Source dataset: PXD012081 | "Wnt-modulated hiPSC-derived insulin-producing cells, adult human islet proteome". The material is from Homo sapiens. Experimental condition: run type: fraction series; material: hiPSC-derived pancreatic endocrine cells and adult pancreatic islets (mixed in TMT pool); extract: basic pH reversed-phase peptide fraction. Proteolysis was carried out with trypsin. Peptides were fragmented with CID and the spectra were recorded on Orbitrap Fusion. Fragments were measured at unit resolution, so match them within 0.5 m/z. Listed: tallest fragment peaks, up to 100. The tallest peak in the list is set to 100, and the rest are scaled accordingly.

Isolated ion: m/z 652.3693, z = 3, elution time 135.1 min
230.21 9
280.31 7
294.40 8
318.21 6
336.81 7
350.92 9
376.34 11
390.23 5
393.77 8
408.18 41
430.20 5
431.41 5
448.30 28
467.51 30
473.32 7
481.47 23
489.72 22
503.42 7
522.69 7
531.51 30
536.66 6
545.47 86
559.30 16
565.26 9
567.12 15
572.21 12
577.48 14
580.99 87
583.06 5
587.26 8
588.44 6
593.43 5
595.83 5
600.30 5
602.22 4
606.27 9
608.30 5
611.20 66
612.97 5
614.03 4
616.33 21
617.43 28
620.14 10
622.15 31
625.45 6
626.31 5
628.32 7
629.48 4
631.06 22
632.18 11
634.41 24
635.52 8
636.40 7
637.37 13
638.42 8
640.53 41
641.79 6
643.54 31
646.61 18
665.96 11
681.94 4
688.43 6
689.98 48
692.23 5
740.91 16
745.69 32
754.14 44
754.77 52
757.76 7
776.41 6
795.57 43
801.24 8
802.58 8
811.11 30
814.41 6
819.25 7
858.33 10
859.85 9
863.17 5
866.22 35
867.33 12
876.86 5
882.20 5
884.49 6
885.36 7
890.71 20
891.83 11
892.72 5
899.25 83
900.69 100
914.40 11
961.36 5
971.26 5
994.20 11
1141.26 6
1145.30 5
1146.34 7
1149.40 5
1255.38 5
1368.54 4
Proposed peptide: (tmt)-K(tmt)LNFQAFAELC(cam)R, 0.99
Mods: a TMT 6/10/11-plex tag on the N-terminus, a TMT 6/10/11-plex tag on K1 and carbamidomethylation on C11; Formula: C83[13C]8H145N21[15N]2O22S; Share of listed intensity explained: 33%; Taxon: Homo sapiens; Measured neutral mass: 1954.086 Da; Order taken from the database: K1-L2, F7-A8, C11-R12
Annotation: y_2-NH3 318.21; b_2^2 350.92; b_3^2 408.18; y_3 448.30; b_4^2 481.47; b_5^2 545.47; y_4-H2O or a_1 559.30; y_4 577.48; b_6^2 580.99; y_10^2 628.32; precursor-H2O^3 646.61; b_8^2 689.98; b_9-H2O^2 745.69; b_9^2 754.77; y_6 795.57; b_10^2 811.11